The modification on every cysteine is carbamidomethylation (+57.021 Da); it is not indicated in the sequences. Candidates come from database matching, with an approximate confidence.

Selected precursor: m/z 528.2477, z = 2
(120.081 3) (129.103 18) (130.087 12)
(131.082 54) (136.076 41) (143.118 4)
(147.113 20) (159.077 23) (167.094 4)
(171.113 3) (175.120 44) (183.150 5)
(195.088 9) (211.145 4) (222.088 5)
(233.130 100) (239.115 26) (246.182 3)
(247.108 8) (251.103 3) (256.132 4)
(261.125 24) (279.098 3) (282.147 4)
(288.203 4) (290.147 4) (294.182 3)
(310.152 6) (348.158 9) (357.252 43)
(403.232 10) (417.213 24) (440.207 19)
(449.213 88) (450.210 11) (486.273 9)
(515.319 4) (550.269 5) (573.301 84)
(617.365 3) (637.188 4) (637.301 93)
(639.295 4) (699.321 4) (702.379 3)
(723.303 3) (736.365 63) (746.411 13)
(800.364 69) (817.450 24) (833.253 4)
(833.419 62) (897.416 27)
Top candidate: SAPYSM[+15.9949]IDR
Conf.: almost certain
Modifications: oxidation on M6 | Mass error: +5.2 ppm | Neutral mass: 1054.481 Da | Order taken from the database: S1-A2
Peak identities: 131.082: a_2 | 136.076: immonium Y | 159.077: b_2 | 175.120: y_1 | 233.130: int. PY-CO | 251.103: int. YS | 256.132: b_3 | 261.125: int. PY | 290.147: y_2 | 310.152: y_5-H2O^2 | 348.158: int. PYS | 403.232: y_3 | 417.213: y_7-CH4SO^2 | 440.207: y_7-H2O^2 | 449.213: y_7^2 | 486.273: y_4-CH4SO | 550.269: y_4 | 573.301: y_5-CH4SO | 637.301: y_5 | 723.303: int. PYSM[+15.9949]ID | 736.365: y_6-CH4SO | 800.364: y_6 | 833.419: y_7-CH4SO | 897.416: y_7

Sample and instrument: Source organism: Arabidopsis thaliana. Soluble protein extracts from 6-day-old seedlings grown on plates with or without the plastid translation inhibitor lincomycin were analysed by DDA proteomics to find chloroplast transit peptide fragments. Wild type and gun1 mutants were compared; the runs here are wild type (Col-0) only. Experimental condition: strain: Col-0; genotype: wild type; material: seedlings (cotyledons); treatment: none (no lincomycin); time: 6 days after sowing; extract: soluble protein fraction. Enzymatic digestion was performed using trypsin. Instrument | Q Exactive.